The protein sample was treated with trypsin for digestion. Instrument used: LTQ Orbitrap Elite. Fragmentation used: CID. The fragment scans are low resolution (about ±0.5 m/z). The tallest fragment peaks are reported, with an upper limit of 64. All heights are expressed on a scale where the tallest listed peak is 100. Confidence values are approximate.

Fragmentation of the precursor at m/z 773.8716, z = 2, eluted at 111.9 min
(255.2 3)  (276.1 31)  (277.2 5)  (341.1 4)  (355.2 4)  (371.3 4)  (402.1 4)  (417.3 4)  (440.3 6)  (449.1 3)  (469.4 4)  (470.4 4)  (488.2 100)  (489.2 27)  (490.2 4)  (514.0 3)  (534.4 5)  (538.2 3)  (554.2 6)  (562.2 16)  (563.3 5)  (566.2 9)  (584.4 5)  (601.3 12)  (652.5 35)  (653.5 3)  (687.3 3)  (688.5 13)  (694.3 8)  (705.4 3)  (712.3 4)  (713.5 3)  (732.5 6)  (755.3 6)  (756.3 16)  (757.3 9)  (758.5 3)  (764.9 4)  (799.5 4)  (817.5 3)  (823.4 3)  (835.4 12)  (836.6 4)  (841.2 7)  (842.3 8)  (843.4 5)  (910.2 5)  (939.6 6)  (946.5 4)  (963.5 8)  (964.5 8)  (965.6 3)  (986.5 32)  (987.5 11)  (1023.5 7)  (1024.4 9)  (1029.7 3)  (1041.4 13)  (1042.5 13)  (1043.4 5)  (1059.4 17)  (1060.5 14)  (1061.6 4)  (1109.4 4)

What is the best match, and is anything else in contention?
ENPGWQFSIPDTR (confident, 99%)

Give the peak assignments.
y2 = 276.1 | b3 = 341.1 | y4 = 488.2 | y4 isotope = 489.2 | b5-H2O = 566.2 | y5 = 601.3 | y11^2 = 652.5 | y6 = 688.5 | b6-H2O = 694.3 | b6 = 712.3 | y7 = 835.4 | y7 isotope = 836.6 | b7-H2O = 841.2 | b7-NH3 = 842.3 | b7-NH3 isotope = 843.4 | y8 = 963.5 | b9-H2O = 1041.4 | b9-NH3 = 1042.5 | b9-NH3 isotope = 1043.4 | b9 = 1059.4 | b9 isotope = 1060.5

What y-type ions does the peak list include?
y2, y4, y5, y6, y7, y8 and y11.

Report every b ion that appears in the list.
b3, b6 and b9.